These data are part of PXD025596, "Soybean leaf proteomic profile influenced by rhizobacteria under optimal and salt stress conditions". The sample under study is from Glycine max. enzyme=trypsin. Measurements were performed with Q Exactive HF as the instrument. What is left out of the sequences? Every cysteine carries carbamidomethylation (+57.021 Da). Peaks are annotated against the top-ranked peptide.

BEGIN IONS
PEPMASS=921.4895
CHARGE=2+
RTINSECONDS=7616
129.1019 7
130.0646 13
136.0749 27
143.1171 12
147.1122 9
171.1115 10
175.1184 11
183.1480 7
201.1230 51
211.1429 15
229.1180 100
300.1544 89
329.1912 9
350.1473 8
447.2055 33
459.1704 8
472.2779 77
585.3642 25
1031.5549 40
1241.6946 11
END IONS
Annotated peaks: 147.1122 = y1, 472.2779 = y4, 585.3642 = y5, 1031.5549 = y8, 1241.6946 = y10, 229.1180 = b2, 300.1544 = b3, 129.1019 = y1-H2O, 201.1230 = a2, 143.1171 = internal AV-CO, 171.1115 = internal AV, 183.1480 = internal PL-CO, 211.1429 = internal PL, 350.1473 = internal WY, 447.2055 = internal PWY, 136.0749 = Y immonium
Candidate peptides:
* DLAVDSPLPWYLPLDK [0.90]
Formula: C88H132N18O25
Monoisotopic mass: 1840.9611 Da
Backbone bonds with an ion: 7 of 15
Order not fixed by the main ion series: D1-L2, V4-S6, P7-L8, P9-Y11, P13-D15